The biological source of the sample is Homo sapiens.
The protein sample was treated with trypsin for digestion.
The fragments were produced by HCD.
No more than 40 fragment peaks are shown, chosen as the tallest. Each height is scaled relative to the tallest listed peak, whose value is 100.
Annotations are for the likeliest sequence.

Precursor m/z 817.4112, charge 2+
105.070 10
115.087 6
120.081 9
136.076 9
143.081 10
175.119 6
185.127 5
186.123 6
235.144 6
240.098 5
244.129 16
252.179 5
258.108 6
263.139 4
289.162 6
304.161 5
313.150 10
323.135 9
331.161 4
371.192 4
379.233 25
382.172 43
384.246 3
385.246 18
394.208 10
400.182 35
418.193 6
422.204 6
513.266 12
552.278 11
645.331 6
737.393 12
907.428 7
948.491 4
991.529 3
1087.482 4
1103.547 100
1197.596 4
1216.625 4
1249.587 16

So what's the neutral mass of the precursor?
Result 1632.808 Da; calc: (m/z − 1.00728) × 2.

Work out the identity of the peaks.
y1 (175.119), y3 (289.162), y6 (645.331), y8 (907.428), y10 (1103.547), y10++ (552.278), y11 (1216.625), b1 (143.081), b2 (244.129), b3 (331.161), b4 (418.193), b3-H2O (313.150), b4-H2O (400.182), b5-H2O (513.266), a1 (115.087), immonium F (120.081)

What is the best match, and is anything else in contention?
[+43.0058]-VTSSIPVFDLQDGGR
Certainty: secure, 99%
Close rivals: none close